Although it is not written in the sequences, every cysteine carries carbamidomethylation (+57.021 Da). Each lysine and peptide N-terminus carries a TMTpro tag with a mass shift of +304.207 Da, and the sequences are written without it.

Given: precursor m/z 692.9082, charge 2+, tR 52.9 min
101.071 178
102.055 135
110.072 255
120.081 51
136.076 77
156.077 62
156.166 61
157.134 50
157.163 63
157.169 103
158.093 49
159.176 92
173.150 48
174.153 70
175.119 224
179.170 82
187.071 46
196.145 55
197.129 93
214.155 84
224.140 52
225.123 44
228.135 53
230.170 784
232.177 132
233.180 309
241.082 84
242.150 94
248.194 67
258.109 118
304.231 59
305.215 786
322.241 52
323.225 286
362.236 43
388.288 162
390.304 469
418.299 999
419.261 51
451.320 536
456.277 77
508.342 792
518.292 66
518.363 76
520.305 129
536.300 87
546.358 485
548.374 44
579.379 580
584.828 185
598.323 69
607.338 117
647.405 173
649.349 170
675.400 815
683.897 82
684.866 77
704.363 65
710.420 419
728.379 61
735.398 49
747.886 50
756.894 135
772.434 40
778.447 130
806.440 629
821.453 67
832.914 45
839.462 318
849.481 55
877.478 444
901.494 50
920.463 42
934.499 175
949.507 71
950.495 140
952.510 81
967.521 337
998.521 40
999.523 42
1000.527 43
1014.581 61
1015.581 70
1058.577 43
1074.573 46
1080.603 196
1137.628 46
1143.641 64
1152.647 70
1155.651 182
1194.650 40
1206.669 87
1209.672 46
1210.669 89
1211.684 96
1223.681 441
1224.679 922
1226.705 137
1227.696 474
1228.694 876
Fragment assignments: 451.32 y1, 508.34 y2, 579.38 y3, 710.42 y4, 839.46 y5, 967.52 y6, 418.30 b1, 546.36 b2, 675.40 b3, 806.44 b4, 877.48 b5, 934.50 b6, 821.45 y5-H2O, 949.51 y6-H2O, 950.50 y6-NH3, 390.30 a1, 518.36 a2, 647.41 a3, 778.45 a4, 849.48 a5, 258.11 internal QE, 101.07 immonium Q, 102.06 immonium E, 305.22 tag ion
Best candidate: LQEMAGK, very strong
Modified residues: only the fixed ones
Molecular formula: C48[13C]14H107N11[15N]4O17S
Theoretical neutral mass: 1383.8041 Da
Precursor mass error: -1.6 ppm
Share of listed intensity explained: 48%
Bonds covered: 6 of 6
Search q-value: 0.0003
Source protein: Envoplakin (EVPL, Q92817)
Position in protein: 1217-1223

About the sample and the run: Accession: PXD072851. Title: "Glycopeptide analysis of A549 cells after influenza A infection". Sample details: organism: Homo sapiens; influenza A virus; strain: A549; material: cells; fraction: F13. Proteins were digested with trypsin. Precursors were fragmented using HCD.